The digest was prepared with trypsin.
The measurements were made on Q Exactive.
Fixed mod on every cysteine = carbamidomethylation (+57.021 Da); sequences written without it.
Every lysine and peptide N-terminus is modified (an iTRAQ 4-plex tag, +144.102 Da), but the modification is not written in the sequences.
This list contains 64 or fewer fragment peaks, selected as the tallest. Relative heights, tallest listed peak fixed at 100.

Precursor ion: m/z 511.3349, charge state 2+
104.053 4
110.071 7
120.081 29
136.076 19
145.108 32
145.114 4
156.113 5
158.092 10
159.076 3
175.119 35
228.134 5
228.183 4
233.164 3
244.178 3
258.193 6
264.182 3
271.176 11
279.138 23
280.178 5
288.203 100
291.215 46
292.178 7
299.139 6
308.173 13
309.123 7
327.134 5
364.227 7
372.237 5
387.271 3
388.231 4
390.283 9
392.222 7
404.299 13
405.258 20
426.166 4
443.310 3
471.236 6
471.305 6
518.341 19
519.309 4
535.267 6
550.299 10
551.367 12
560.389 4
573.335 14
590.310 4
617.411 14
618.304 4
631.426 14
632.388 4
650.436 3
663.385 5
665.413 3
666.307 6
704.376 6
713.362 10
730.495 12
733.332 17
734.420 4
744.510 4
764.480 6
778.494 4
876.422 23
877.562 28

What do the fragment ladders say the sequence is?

The precursor appears at m/z 511.3349 with charge 2+; its neutral mass is 1020.655 Da.

y ladder as read from the C-terminus, with water plus a proton (19.018) as the base:
y1 291.215: +272.197 = K(+144.10)
y2 390.283: +99.068 = V
y4 560.389: +170.106 = possibly A + V, or G + L/I
y5 617.411: +57.022 = G
y6 730.495: +113.084 = L/I
How far from the last y ion to MH+? 291.17 = F with the terminal +144.10

b series, N-terminal end first, starting from the mass of a proton (1.007):
b1 292.178: +291.171 = F with the terminal +144.10
b2 405.258: +113.080 = L/I
b(n) 519.309: +114.051 = a mass that would fit N, or G + G
b(n) 632.388: +113.079 = L/I
Remaining mass between the last b ion and MH+ - H2O: 371.26 = possibly K(+144.10) + V

Between the cleavages of b 519.309 and y 560.389, by the precursor mass: 57.03 = G

This spectrum was matched to FLGGLVK, which has a computed mass of 1020.658 Da. The steps do not tell L from I, so the letters chosen there are not shown by the ladders.

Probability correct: 98%
Ion assignments: 120.081 is immonium F; 145.108 is tag ion; 228.134 is internal LGG; 264.182 is a1+; 291.215 is y1+; 292.178 is b1+; 390.283 is y2+; 405.258 is b2+; 519.309 is b4+; 560.389 is y4+; 617.411 is y5+; 632.388 is b5+; 730.495 is y6+